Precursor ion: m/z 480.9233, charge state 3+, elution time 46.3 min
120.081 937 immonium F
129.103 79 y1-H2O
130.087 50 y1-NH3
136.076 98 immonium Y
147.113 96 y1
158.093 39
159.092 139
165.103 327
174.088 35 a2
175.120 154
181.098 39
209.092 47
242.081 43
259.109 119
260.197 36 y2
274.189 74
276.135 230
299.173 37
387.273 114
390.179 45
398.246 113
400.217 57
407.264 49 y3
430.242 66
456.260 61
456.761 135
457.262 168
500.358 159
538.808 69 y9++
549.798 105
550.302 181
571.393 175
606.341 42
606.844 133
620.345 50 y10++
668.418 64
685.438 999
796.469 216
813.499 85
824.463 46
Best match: NSYVRDDAIFIK
P(correct): 90%
PTMs: none
Error: +5.0 ppm
Share of listed intensity explained: 26%
Backbone bonds with an ion: 5 of 11
From protein: TNF receptor-associated factor 2 (TRAF2, Q12933)
Protein positions: 482-493
Organism: Homo sapiens
Measured neutral mass: 1439.748 Da
Stretches of unproven order: N1-S2, V4-I9
Further peaks fit a co-eluting peptide: FQNALLVR, 2+, precursor 480.79. Ions: 175.120 y1; 274.189 y2; 276.135 b2; 387.273 y3; 390.179 b3; 500.358 y4; 571.393 y5; 685.438 y6; 813.499 y7

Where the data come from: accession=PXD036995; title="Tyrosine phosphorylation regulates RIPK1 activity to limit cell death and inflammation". The specimen is from Homo sapiens. The study asks how tyrosine phosphorylation of RIPK1 regulates TNF-induced cell death and inflammation. For the proteomics part, Flag-tagged human RIPK1 was overexpressed in HEK293T cells and immunoprecipitated to identify associated proteins, including candidate kinases, by LC-MS/MS of excised gel bands. Recorded for this sample: strain: HEK293T; material: cells; genotype: overexpression of Flag-tagged human RIPK1; treatment: anti-Flag pull-down of Flag-RIPK1; extract: anti-Flag immunoprecipitate, in-gel tryptic digest. Proteolytic enzyme: trypsin. Data were collected with HCD fragmentation on Orbitrap Fusion.